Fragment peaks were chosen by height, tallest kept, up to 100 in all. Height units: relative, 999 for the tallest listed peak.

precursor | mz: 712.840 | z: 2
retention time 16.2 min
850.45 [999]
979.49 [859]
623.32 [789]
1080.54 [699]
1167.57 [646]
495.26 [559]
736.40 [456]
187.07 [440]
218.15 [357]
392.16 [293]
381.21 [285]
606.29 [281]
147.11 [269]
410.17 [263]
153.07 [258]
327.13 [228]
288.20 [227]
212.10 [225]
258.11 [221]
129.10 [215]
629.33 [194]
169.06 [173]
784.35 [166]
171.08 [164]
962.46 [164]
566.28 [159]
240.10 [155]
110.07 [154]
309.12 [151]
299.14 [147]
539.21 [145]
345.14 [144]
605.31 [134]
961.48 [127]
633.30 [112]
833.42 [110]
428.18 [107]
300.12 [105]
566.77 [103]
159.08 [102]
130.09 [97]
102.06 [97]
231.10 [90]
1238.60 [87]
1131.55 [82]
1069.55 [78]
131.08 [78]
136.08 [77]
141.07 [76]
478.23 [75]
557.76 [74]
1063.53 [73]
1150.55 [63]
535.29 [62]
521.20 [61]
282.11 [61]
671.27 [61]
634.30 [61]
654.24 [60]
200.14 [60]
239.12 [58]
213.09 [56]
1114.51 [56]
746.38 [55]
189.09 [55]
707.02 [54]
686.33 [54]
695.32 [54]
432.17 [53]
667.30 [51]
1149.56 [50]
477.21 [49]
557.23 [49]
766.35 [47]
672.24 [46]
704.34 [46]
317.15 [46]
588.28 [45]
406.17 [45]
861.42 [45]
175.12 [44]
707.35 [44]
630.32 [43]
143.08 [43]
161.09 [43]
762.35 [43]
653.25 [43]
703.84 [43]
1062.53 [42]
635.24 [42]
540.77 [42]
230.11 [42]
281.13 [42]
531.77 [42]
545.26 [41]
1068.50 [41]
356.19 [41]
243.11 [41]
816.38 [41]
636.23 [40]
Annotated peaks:
| m/z | ion |
|---|---|
| 102.06 | a1 |
| 129.10 | y1-H2O |
| 130.09 | y1-NH3 |
| 136.08 | imm. Y |
| 147.11 | y1 |
| 159.08 | a2 |
| 161.09 | internal ST-CO |
| 169.06 | b2-H2O |
| 171.08 | internal ST-H2O |
| 187.07 | b2 |
| 189.09 | internal ST |
| 200.14 | y2-H2O |
| 213.09 | internal TE-H2O |
| 218.15 | y2 |
| 230.11 | a3 |
| 231.10 | internal TE |
| 240.10 | b3-H2O |
| 243.11 | internal QN |
| 258.11 | b3 |
| 317.15 | a4 |
| 327.13 | b4-H2O |
| 345.14 | b4 |
| 356.19 | internal NIQ |
| 381.21 | y3 |
| 406.17 | internal QNY |
| 428.18 | b5-H2O |
| 432.17 | internal STEN |
| 477.21 | internal QNYA |
| 478.23 | y4-NH3 |
| 495.26 | y4 |
| 531.77 | y9-H2O++ |
| 540.77 | y9++ |
| 606.29 | y5-NH3 |
| 623.32 | y5 |
| 671.27 | b7-H2O |
| 703.84 | prec-H2O++ |
| 704.34 | prec-H2O++ isotope |
| 736.40 | y6 |
| 784.35 | b8-H2O |
| 833.42 | y7-NH3 |
| 850.45 | y7 |
| 961.48 | y8-H2O |
| 962.46 | y8-NH3 |
| 979.49 | y8 |
| 1062.53 | y9-H2O |
| 1080.54 | y9 |
| 1149.56 | y10-H2O |
| 1150.55 | y10-NH3 |
| 1167.57 | y10 |
| 1238.60 | y11 |
Sequence: EGASTENIQNYAK, 99%
Modifications: none; Chemical formula: C59H93N17O24; Intensity explained: 69%; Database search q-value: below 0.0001; Species: Methanococcus maripaludis; Precursor neutral mass: 1423.665 Da; Residues whose order the peaks leave open: E1-G2

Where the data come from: The study covers Nitratidesulfovibrio vulgaris str. Hildenborough and Methanococcus maripaludis S2. Conditions of this sample: material: whole cells; medium: CCMA medium, anaerobic, 37 °C; time: stationary phase. Protein cleavage by trypsin. Fragmentation by HCD; spectra measured on Orbitrap Exploris 480.